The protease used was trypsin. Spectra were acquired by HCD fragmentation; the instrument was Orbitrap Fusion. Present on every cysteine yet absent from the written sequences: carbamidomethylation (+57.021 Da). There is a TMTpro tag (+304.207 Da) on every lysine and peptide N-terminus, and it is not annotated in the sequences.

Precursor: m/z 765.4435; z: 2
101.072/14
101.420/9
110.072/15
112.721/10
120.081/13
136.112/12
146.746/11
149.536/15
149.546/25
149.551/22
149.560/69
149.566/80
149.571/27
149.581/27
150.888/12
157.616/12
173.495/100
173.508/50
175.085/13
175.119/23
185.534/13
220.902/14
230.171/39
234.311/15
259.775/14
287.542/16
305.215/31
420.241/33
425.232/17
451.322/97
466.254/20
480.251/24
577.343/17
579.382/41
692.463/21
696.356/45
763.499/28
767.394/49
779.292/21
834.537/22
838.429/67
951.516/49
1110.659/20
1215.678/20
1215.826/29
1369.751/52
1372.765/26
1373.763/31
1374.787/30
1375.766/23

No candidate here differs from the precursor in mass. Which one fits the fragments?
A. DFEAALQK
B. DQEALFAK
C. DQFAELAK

A; DFEAALQK. Matches (b and y ions) = 11 for A, 3 for B and 3 for C.

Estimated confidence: 99%
Fragment matches: {"y1": 451.322, "b5": 838.429, "b4": 767.394, "b6": 951.516, "b3": 696.356, "y2": 579.382, "b1": 420.241, "whole tag": 305.215, "y4": 763.499, "y5": 834.537, "y3": 692.463, "y7": 1110.659, "imm. Q": 101.072, "imm. F": 120.081}